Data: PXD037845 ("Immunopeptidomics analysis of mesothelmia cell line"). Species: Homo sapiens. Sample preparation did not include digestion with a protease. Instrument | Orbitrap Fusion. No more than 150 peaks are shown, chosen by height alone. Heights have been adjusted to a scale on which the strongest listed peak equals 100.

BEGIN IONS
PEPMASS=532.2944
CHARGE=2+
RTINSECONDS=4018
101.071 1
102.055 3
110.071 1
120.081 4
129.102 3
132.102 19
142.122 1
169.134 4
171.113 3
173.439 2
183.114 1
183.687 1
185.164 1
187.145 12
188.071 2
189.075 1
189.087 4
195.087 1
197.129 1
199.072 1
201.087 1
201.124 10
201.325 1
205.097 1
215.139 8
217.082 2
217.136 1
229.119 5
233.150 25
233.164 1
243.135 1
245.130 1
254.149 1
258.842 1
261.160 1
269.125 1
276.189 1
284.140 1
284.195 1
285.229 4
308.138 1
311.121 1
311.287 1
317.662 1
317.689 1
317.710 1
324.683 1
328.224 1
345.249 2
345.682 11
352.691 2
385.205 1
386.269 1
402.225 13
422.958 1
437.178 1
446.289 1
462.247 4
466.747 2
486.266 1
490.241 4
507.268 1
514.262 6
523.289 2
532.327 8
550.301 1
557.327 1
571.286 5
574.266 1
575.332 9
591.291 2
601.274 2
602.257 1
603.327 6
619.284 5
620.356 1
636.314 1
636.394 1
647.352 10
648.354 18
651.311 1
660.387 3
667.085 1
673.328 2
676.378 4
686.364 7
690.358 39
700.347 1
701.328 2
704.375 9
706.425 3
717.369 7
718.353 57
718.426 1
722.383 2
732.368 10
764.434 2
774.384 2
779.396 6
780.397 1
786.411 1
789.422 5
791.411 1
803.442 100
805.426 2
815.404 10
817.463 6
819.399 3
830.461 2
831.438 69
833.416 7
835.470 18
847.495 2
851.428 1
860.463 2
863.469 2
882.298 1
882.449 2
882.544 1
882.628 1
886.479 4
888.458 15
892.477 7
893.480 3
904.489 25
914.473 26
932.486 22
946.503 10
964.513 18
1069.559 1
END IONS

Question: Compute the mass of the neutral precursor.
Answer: Computed: 1062.574 Da. Method: (m/z − 1.00728) × 2.

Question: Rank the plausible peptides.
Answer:
  VEERGFLTI (confident, 99%)

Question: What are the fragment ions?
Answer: 803.44 a7, 831.44 b7, 718.35 b6, 690.36 a6, 914.47 b8-H2O, 904.49 a8, 233.15 y2, 932.49 b8, 132.10 y1, 835.47 y7, 964.51 y8, 201.12 a2, 946.50 y8-H2O, 215.14 y2-H2O, 514.26 b4, 817.46 y7-H2O, 571.29 b5, 229.12 b2, 120.08 F immonium, 490.24 int ERGF, 706.43 y6, 102.06 E immonium, 701.33 b6-NH3, 523.29 precursor-H2O²⁺, 466.75 b8²⁺, 261.16 int FL, 486.27 a4, 233.16 int FL-CO, 328.22 y3-H2O, 700.35 b6-H2O, 205.10 int GF

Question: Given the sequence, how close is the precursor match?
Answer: The theoretical value, m/z 532.2928, yields a relative error of +3.1 ppm.